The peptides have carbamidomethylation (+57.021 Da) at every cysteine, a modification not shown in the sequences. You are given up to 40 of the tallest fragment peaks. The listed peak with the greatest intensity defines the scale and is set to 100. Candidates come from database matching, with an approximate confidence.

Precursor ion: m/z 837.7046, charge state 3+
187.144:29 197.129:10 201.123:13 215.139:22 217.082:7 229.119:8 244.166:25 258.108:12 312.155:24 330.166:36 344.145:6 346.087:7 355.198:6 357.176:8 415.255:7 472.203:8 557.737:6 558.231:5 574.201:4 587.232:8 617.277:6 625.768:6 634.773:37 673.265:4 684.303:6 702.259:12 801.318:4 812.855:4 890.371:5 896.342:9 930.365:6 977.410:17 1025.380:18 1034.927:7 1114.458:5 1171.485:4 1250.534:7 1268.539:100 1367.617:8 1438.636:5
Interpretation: LTDLDDDVDAAVPGHSASDEDEPK
Confidence: very high
Molecular formula: C103H159N27O46; Precursor mass error: -0.5 ppm; Neutral mass: 2510.092 Da
Interpreted peaks: 244.17 [y2] | 617.28 [y5] | 890.37 [y8] | 977.41 [y9] | 1114.46 [y10] | 557.74 [y10(2+)] | 1171.49 [y11] | 1268.54 [y12] | 634.77 [y12(2+)] | 1367.62 [y13] | 684.30 [y13(2+)] | 1438.64 [y14] | 812.86 [y16(2+)] | 1034.93 [y20(2+)] | 215.14 [b2] | 330.17 [b3] | 355.20 [y3-H2O] | 801.32 [y7-H2O] | 1250.53 [y12-H2O] | 625.77 [y12-H2O(2+)] | 197.13 [b2-H2O] | 312.16 [b3-H2O] | 187.14 [a2] | 201.12 [int DL-CO] | 217.08 [int TD] | 229.12 [int DL] | 258.11 [int DAA] | 344.15 [int DLD] | 346.09 [int DDD] | 357.18 [int VDAA]

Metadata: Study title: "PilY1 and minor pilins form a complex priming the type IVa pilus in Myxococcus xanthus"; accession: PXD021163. The sample derives from Myxococcus xanthus DK 1622. Sample conditions: strain: DK1622 derivative. For digestion, trypsin was used. The instrument in this experiment was Q Exactive.